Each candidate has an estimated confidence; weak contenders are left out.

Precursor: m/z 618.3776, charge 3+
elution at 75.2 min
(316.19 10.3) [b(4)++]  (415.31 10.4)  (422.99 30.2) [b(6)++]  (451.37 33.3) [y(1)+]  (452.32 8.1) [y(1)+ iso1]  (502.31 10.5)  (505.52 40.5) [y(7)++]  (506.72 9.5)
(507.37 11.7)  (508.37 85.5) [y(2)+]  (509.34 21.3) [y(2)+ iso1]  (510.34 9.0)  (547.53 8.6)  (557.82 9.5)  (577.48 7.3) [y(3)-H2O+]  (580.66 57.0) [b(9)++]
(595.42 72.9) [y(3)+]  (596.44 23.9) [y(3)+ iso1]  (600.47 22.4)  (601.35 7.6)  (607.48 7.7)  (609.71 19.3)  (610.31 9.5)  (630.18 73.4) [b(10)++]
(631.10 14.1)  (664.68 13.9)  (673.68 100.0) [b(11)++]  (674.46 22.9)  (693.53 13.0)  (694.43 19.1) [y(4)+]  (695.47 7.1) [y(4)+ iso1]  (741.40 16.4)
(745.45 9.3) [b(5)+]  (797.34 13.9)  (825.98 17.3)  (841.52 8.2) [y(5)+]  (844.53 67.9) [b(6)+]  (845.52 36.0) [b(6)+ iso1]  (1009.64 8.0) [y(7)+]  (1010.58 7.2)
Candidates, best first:
1) [+304.2071]-IAAANVPAFVSGK[+304.2071] | 99%
Mods: a TMTpro tag on the N-terminus and a TMTpro tag on K13; Formula: C73[13C]14H143N17[15N]4O22; Calculated mass: 1852.1068 Da; Intensity explained: 74%; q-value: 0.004; Precursor neutral mass: 1852.111 Da

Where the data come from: Digestion protease: trypsin. Mass spectrometer Orbitrap Fusion Lumos, fragmentation CID. Expect fragment mass errors of up to 0.5 m/z.